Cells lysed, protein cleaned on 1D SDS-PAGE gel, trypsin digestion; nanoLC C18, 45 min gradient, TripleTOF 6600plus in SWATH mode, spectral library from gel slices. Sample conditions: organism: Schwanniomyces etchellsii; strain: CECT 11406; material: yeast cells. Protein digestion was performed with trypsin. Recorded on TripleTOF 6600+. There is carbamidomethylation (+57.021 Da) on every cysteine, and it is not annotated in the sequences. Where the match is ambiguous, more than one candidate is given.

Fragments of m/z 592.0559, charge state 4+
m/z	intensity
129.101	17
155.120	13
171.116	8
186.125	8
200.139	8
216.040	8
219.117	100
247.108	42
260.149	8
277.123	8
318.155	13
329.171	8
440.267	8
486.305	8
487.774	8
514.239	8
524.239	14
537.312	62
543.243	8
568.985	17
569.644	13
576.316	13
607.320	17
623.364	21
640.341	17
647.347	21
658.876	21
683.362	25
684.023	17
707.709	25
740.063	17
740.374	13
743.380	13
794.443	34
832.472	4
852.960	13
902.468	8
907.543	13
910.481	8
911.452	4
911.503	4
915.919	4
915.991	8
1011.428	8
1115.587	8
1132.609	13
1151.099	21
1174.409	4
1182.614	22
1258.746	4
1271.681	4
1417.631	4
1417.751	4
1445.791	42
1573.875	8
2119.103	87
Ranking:
  M[Oxidation]VAEVDMKEALASGQFRPLTR | 0.99
Mods: oxidation on M1
Precursor mass error: +0.6 ppm
Share of listed intensity explained: 51%
Cleavages seen: 13 of 20
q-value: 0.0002
Measured neutral mass: 2364.194 Da
Ions assigned:
y3-H2O^2 186.125
a2 219.117
b2 247.108
y4 486.305
y8^2 487.774
y15^3 568.985
y16^3 607.320
y11^2 623.364
y17^3 640.341
y12^2 658.876
y18^3 683.362
y20^3 740.063
y15^2 852.960
y16^2 910.481
y10-NH3 1115.587
y10 1132.609
y13 1445.791
y14 1573.875
y19 2119.103